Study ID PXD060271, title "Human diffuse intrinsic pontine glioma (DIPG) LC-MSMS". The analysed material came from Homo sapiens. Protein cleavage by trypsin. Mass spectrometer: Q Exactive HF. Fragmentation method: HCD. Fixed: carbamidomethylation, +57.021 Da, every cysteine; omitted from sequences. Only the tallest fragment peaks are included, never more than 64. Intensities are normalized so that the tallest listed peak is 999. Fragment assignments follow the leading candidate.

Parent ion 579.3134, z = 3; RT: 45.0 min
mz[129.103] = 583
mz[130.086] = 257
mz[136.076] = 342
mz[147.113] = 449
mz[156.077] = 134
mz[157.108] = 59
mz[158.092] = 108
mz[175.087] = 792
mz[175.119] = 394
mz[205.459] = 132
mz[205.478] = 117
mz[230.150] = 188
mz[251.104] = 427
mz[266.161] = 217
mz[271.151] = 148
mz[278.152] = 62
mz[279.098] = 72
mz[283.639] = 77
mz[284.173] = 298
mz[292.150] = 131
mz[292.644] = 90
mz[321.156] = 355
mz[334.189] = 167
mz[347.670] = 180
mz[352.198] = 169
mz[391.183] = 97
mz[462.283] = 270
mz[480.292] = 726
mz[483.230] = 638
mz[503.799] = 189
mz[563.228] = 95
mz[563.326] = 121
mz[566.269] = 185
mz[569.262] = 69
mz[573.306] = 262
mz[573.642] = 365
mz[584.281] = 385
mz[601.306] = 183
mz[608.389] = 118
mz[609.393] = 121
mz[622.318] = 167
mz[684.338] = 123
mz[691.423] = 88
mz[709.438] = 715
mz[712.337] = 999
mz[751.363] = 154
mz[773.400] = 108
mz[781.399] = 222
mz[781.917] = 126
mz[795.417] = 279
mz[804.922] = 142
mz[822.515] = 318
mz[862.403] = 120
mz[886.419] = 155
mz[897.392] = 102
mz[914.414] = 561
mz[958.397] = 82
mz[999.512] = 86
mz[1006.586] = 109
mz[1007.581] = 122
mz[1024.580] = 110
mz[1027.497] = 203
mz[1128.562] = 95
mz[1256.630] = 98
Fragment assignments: y1-H2O+ at 129.103, y1-NH3+ at 130.086, y1+ at 147.113, int TK at 230.150, y2-H2O+ at 266.161, b2+ at 271.151, b5-H2O++ at 283.639, y2+ at 284.173, b5++ at 292.644, int PVH at 334.189, b6-H2O++ at 347.670, y4-H2O+ at 462.283, y4+ at 480.292, b4+ at 483.230, y8-H2O++ at 503.799, b5-H2O+ at 566.269, precursor-H2O+++ at 573.306, precursor-NH3+++ at 573.642, b5+ at 584.281, y5+ at 608.389, y6-H2O+ at 691.423, y6+ at 709.438, b6+ at 712.337, b13++ at 795.417, y7+ at 822.515, a7+ at 886.419, b7-NH3+ at 897.392, b7+ at 914.414, y8-H2O+ at 1006.586, y8-NH3+ at 1007.581, b8+ at 1027.497, b10+ at 1256.630
Likeliest peptide: RNPDTQW[Oxidation]ITKPVHK
Estimated probability: 0.90
Alternatives: none
Molecular formula: C77H122N24O22
Backbone bonds with an ion: 10 of 13
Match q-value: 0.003
Source protein: Large ribosomal subunit protein eL15 (RPL15, P61313)
Protein's organism: Homo sapiens
Order not shown by the fragments: R1-N2, P3-D4, P11-V12